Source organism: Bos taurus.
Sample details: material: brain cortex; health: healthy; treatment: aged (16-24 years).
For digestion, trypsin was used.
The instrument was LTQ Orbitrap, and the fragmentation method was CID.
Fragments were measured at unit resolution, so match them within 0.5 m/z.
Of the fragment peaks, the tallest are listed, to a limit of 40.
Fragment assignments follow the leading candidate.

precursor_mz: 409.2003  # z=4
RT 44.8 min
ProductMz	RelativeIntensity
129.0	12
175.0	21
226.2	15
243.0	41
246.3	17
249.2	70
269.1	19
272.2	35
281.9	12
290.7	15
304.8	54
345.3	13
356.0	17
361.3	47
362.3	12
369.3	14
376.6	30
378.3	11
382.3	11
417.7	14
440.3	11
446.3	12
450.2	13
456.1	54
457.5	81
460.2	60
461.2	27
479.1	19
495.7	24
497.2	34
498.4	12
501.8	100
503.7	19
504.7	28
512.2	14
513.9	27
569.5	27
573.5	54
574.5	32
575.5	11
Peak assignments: 175.0 y1 +R, 272.2 y2 +P, 497.2 y4 +PK, 249.2 y4++, 378.3 y6++ +EE, 457.5 y8++ +SA, 513.9 y9++ +L, 456.1 y12+++ +DSH, 501.8 y13+++ +H, 269.1 b2 +MH, 304.8 b5++ +DSH, 361.3 b6++ +L, 440.3 b8++ +SA, 569.5 b10++ +EE, 382.3 y3-H2O, 356.0 a3, 504.7 b9++ or y9-H2O++, 498.4 y4 isotope
ID: MHDSHLSAEEPKPR
Assignment confidence: 99%
Calculated mass: 1632.7678 Da | Mass error: +2.6 ppm | Bond coverage: 8 of 13 | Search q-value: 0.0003 | Species: Bos taurus | Order not shown by the fragments: D3-H5, S7-A8, P11-K12